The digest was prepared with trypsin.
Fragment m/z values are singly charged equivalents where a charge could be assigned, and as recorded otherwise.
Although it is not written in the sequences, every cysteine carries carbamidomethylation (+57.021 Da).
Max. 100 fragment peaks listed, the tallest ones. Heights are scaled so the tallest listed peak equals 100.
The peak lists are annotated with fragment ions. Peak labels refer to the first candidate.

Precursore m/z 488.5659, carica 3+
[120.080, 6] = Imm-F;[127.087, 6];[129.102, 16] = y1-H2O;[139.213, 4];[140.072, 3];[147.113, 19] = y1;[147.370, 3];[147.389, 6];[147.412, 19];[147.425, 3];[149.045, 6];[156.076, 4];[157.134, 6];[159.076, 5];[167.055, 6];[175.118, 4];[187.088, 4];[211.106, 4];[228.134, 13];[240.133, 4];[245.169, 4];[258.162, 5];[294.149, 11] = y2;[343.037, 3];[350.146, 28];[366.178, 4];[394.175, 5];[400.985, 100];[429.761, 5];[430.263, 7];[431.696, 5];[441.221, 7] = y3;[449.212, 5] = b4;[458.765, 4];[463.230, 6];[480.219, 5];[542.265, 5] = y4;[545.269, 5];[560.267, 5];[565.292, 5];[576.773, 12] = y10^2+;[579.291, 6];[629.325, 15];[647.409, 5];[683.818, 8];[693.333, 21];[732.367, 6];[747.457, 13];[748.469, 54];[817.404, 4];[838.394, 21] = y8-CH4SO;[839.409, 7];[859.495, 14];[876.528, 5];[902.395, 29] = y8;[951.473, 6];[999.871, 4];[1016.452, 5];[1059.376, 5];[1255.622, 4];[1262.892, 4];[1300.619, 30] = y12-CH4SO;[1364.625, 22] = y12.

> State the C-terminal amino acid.
K (lysine).

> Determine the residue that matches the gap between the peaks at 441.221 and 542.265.
The step is 101.044; threonine (T) has residue mass 101.048 and matches it.

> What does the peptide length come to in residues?
Residues: 13.

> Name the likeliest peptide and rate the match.
VPDHISGESTFM[Oxidation]K
Est. probability: 0.99

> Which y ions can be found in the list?
y1, y2, y3, y4, y8, y10 and y12.

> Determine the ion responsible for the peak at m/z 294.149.
For m/z 294.149, the assignment is y2: the last 2 residues (MK), charge 1+.

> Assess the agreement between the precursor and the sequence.
The error is -0.2 ppm relative to the theoretical m/z of 488.5660.